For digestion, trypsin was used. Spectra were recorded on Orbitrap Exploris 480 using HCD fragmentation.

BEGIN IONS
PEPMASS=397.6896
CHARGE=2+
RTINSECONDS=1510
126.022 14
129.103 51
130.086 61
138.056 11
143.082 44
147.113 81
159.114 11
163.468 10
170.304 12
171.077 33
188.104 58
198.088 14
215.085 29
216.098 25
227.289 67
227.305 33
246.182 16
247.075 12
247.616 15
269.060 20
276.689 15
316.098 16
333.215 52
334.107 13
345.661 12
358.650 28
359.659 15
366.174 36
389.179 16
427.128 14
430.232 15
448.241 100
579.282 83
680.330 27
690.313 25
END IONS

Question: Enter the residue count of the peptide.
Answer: Residues: 7.

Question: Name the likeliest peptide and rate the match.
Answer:
  NTMDSVK (prob. 99%)

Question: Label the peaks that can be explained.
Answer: 129.10 -> y1-H2O | 130.09 -> y1-NH3 | 147.11 -> y1 | 188.10 -> a2 | 198.09 -> b2-H2O | 216.10 -> b2 | 246.18 -> y2 | 247.08 -> int(MD) | 316.10 -> int(MDS-H2O) | 333.22 -> y3 | 334.11 -> int(MDS) | 389.18 -> precursor-NH3^2 | 430.23 -> y4-H2O | 448.24 -> y4 | 579.28 -> y5 | 680.33 -> y6

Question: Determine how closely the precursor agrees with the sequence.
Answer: Calculated m/z: 397.6893; error: +0.8 ppm.